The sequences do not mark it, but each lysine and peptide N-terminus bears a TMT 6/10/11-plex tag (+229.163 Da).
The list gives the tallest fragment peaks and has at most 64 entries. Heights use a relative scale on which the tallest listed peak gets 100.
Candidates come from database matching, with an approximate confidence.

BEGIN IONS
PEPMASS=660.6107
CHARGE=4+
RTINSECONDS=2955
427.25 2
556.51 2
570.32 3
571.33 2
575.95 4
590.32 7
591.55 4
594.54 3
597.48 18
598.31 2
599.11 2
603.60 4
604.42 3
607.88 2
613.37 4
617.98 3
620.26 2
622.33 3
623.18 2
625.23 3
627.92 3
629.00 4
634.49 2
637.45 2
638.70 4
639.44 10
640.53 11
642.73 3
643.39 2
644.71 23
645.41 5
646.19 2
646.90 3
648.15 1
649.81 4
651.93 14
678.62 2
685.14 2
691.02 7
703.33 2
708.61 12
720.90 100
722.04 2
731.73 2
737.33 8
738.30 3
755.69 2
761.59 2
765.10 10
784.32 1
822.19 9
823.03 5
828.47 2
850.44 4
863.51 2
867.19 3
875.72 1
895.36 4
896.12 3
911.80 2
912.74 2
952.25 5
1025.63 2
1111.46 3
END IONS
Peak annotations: y8++ 556.51, b3+ 570.32, y4+ 590.32, b7++ 651.93, b8++ 708.61, y5+ 737.33, y5+ isotope 738.30, b9++ 765.10, b10++ 822.19, y6+ 850.44, b12++ 952.25, y8+ 1111.46
First choice: QPDLFKDIINM(ox)LFYHDR
Match confidence: 99%
Mods: oxidation on M11
Calculated monoisotopic mass: 2638.3983 Da
Precursor error: +5.8 ppm
Share of listed intensity explained: 22%
Bonds covered: 8 of 16
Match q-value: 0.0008
Species: Homo sapiens
Order taken from the database: Q1-D3, L4-D7, Y14-R17

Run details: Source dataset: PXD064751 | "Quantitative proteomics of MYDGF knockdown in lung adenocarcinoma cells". Sample from Homo sapiens. The digest was prepared with trypsin. MS/MS on Orbitrap Fusion Lumos, fragmentation by CID. Fragment tolerance: 0.5 m/z.